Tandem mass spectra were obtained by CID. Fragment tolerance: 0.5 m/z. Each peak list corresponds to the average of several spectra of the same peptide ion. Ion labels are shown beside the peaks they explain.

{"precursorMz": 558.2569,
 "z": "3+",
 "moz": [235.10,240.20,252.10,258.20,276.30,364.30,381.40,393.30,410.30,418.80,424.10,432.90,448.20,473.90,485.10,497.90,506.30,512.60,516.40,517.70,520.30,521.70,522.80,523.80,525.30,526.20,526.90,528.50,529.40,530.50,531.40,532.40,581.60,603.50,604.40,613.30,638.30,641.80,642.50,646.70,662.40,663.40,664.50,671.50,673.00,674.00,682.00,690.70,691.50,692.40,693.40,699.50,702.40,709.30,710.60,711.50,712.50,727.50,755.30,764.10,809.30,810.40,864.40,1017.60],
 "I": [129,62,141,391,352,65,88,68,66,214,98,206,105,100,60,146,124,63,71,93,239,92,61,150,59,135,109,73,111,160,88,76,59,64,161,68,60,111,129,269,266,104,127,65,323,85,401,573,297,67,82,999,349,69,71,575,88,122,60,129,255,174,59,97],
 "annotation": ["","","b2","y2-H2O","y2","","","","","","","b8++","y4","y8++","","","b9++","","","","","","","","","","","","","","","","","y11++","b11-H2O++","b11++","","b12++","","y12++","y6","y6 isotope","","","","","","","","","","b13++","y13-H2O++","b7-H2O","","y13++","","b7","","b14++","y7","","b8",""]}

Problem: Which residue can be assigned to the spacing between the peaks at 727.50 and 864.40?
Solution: The match is histidine (H): gap 136.90, residue mass 137.06.

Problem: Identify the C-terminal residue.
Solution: K (lysine).

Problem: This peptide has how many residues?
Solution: Residue count: 15.

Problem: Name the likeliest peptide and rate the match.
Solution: NHESTTGHFTIGDEK, 0.99

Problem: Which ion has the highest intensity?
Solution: At m/z 699.50 the ion is b13++, which denotes the first 13 residues (NHESTTGHFTIGD), charge 2+.